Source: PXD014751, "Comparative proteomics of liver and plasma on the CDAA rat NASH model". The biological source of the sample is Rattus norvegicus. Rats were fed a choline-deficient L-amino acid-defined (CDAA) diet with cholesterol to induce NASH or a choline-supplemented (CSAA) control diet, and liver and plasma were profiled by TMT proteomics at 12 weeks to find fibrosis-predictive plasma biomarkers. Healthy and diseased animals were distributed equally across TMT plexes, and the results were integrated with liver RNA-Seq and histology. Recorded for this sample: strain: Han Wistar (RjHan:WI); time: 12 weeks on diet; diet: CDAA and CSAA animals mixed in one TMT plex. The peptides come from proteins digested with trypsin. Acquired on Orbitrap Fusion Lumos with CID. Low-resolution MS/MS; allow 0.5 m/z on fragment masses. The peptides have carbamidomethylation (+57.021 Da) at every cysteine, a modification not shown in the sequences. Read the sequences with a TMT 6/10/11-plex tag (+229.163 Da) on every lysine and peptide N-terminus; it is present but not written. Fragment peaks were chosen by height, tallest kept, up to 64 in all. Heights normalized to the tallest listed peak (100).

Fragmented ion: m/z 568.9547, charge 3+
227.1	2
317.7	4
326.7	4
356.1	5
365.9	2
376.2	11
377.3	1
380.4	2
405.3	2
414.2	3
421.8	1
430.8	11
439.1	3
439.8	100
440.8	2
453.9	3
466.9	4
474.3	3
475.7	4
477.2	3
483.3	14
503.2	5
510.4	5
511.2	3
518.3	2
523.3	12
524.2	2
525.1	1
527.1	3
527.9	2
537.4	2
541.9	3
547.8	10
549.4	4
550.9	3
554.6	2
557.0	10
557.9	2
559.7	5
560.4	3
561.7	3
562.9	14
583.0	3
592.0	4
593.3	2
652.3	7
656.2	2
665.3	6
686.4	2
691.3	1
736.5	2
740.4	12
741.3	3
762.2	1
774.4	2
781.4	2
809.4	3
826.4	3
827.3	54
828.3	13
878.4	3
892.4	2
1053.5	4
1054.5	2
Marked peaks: 326.7 [y3++] | 376.2 [y1] | 377.3 [y1 isotope] | 414.2 [b5++] | 430.8 [y5-H2O++] | 439.8 [y5++] | 483.3 [y6++] | 523.3 [y2] | 524.2 [y2 isotope] | 547.8 [y7-H2O++] | 557.0 [y7++] | 562.9 [p-H2O+++] | 593.3 [b3] | 652.3 [y3] | 665.3 [b9++] | 740.4 [b4] | 741.3 [b4 isotope] | 781.4 [y4] | 809.4 [b5-H2O] | 827.3 [b5] | 828.3 [b5 isotope] | 878.4 [y5] | 1053.5 [b7] | 1054.5 [b7 isotope]
Assignment: DFTFSPEEM(+15.99)K, 99%
Mods: oxidation on M9
Chemical formula: C71[13C]8H119N13[15N]2O24S
Share of listed intensity explained: 73%
Backbone bonds with an ion: 7 of 9
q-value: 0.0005
Protein match: Aldo-keto reductase family 1 member A1 (Akr1a1, P51635)
Position in protein: 278-287
Protein's organism: Rattus norvegicus
Neutral mass: 1703.842 Da
Peptide ends: one end was not made by the enzyme